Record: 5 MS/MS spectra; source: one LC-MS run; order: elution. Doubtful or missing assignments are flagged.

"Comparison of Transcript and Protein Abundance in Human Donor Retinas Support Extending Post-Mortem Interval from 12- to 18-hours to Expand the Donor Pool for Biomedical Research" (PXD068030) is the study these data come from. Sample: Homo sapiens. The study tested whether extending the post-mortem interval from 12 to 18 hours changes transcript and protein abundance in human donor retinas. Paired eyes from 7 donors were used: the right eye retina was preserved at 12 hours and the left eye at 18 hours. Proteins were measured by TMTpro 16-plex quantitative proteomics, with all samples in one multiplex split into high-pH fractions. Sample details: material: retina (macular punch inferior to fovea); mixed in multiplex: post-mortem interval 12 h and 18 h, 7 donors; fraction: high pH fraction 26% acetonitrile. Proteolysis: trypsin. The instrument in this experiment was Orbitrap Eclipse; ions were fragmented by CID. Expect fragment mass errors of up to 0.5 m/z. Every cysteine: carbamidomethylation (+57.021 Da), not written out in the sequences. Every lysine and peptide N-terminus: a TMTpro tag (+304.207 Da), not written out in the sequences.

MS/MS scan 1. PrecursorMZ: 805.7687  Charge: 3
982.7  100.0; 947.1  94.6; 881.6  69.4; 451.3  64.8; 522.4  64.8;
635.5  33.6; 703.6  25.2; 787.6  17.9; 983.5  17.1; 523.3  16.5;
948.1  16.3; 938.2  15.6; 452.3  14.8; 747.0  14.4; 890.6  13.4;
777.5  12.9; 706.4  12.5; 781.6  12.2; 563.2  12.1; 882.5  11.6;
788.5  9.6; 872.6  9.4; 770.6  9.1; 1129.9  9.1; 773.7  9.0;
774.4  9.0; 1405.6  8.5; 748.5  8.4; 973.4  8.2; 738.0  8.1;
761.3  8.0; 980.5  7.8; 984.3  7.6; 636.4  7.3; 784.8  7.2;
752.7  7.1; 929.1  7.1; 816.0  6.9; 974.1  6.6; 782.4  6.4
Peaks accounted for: y1 +K = 451.3, y2 +A = 522.4, y3 +L = 635.5, y4 +L = 748.5, y13++ = 761.3, b7 = 980.5, b9++ +SG = 563.2, b12 +PLA = 1405.6, b12++ = 703.6, b13++ +S = 747.0, b16++ +SSL = 890.6, b17++ +L = 947.1, b18++ +A = 982.7, y13-H2O++ = 752.7, b13-H2O++ = 738.0, b14-H2O++ = 781.6, b16-H2O++ = 881.6, b17-H2O++ = 938.2, y1 13C = 452.3, y2 13C = 523.3, y3 13C = 636.4
Putative IDs: {"AEDADSSSGPLASSSLLAK as its M+1 isotope": "high"}
Modifications: only the fixed ones
Theoretical neutral mass: 2413.2833 Da
Matched intensity: 76%
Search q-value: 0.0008

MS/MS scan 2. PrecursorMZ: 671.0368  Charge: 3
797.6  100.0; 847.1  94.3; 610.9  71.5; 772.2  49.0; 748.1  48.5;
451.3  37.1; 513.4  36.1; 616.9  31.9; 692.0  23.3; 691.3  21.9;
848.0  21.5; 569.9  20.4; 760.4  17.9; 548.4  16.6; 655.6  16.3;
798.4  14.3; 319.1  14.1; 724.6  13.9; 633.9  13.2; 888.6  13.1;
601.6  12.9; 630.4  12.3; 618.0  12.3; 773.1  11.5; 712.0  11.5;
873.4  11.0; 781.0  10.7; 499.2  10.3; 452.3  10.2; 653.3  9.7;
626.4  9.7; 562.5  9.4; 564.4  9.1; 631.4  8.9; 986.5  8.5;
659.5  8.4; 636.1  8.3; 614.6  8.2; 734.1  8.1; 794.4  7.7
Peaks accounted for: y2 +HY = 319.1, y5 +IVV = 630.4, y7 +QD = 873.4, y8 +I = 986.5, y9++ +H = 562.5, y10++ +Q = 626.4, b4 = 760.4, b5 +Q = 888.6, b6++ +H = 513.4, b7++ +I = 569.9, b8++ +Q = 633.9, b10++ +DI = 748.1, b11++ +V = 797.6, b12++ +V = 847.1, b13+++ +H = 610.9, y4-H2O = 499.2, b9++ or y11++ = 691.3
Putative IDs: {"NLVEQHIQDIVVHY": "very high"}
Modifications: only the fixed ones
Theoretical neutral mass: 2010.0859 Da
Matched intensity: 59%
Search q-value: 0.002
Specificity: one end was not made by the enzyme

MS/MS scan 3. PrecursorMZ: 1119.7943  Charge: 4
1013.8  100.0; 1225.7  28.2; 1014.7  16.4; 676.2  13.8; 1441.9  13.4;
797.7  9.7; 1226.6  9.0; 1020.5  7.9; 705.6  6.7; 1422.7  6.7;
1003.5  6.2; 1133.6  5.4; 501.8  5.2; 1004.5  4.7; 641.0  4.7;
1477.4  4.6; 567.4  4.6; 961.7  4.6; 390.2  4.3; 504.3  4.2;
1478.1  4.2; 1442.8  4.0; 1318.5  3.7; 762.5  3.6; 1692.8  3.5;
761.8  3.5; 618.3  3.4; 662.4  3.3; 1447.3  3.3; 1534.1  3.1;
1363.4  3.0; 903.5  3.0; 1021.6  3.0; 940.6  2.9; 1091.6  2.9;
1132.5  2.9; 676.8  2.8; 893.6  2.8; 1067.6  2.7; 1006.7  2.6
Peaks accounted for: y4 = 390.2, y6 +DI = 618.3, y11 = 1003.5, y12 +E = 1132.5, y23++ = 1225.7, y24++ +K = 1441.9, y24+++ = 961.7, b3 +DLE = 662.4, b7 = 1020.5, b8 +L = 1133.6, b12++ = 797.7, b13++ +K = 1013.8, b6-H2O = 903.5, y11 13C = 1004.5, b7 13C = 1021.6
Putative IDs: {"DLETGTVLFEIAKPCVSDQEEDEEEGGGDVDISAGR as its M+1 isotope": "high"}
Modifications: only the fixed ones
Theoretical neutral mass: 4474.1467 Da
Matched intensity: 62%
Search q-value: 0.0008

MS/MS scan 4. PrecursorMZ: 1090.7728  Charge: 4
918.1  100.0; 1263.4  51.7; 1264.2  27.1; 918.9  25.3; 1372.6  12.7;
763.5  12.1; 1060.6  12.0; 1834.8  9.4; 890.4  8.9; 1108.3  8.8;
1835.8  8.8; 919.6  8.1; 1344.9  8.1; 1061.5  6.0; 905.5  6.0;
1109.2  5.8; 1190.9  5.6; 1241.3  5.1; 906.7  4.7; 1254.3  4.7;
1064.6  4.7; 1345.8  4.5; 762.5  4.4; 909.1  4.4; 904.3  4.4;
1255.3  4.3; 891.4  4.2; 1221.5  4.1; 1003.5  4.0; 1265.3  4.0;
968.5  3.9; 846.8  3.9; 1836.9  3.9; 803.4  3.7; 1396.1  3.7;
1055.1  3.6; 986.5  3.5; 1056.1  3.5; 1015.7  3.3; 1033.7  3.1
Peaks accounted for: y7 = 803.4, y8 +S = 890.4, y9 +L = 1003.5, y10 +G = 1060.6, y23++ = 1263.4, b7 = 968.5, b14 = 1834.8, b14++ = 918.1, b19++ = 1190.9, b20++ +T = 1241.3, y9-NH3 = 986.5, y19-H2O++ = 1055.1, b18-H2O++ = 1108.3, y10 13C = 1061.5, b14 13C = 1835.8
Putative IDs: {"LFGGSSDLM[Oxidation]DYDNVPTTVFTPLEYGCVGLSEEEAVAR as its M+1 isotope": "low"}

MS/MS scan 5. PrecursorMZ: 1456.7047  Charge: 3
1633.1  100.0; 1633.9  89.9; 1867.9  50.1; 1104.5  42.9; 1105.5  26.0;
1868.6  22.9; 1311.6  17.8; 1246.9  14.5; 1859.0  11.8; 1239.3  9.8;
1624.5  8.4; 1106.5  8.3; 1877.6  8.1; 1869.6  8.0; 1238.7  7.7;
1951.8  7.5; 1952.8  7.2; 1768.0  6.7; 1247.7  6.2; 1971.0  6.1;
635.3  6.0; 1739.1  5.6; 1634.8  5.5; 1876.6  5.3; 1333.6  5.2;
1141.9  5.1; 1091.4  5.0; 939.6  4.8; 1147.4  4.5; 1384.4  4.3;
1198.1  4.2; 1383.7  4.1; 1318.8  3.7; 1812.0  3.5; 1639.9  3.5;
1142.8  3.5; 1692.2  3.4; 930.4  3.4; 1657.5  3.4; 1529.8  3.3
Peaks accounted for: y6 = 635.3, y11 = 1104.5, y15 = 1867.9, y19++ = 1141.9, y20++ +I = 1198.1, y21++ +P = 1246.9, b6 = 1091.4, b13 = 1876.6, b23++ = 1633.1, b25++ +PD = 1739.1, b30++ = 1951.8, y11 13C = 1105.5
Putative IDs: {"DYCGCMIIEDEDAPISITLDDTKPDGSLPAIMGF": "high"}
Modifications: only the fixed ones
Theoretical neutral mass: 4367.0854 Da
Matched intensity: 50%
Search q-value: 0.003
Specificity: one end was not made by the enzyme